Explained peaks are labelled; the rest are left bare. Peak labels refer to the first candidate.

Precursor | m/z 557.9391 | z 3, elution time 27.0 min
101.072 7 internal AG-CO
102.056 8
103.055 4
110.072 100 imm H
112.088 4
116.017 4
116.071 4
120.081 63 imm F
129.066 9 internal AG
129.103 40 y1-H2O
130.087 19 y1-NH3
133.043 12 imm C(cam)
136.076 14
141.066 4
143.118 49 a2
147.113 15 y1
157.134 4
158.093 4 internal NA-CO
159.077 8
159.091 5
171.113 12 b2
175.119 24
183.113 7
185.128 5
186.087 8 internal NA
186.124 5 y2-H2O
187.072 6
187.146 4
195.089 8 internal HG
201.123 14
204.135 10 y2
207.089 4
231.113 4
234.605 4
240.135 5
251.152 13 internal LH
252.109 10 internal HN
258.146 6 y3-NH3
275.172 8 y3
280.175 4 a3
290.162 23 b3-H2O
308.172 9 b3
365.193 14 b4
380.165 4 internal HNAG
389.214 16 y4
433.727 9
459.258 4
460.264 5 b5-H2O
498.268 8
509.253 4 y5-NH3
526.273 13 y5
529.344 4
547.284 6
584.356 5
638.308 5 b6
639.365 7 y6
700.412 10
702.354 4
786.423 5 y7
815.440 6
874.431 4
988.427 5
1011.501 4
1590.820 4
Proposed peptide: GLHGIC(cam)M(ox)TFLHNAGK 0.99
Modifications: carbamidomethylation on C6 and oxidation on M7
Elemental formula: C72H114N22O20S2
Monoisotopic mass: 1670.8021 Da

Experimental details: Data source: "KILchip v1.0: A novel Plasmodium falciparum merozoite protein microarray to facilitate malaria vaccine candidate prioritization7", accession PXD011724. Sample conditions: organism: Plasmodium falciparum; strain: 3D7; material: purified recombinant protein; extract: in-solution trypsin/Lys-C digest. Proteins were cut into peptides with trypsin. The experiment used Q Exactive as its mass spectrometer.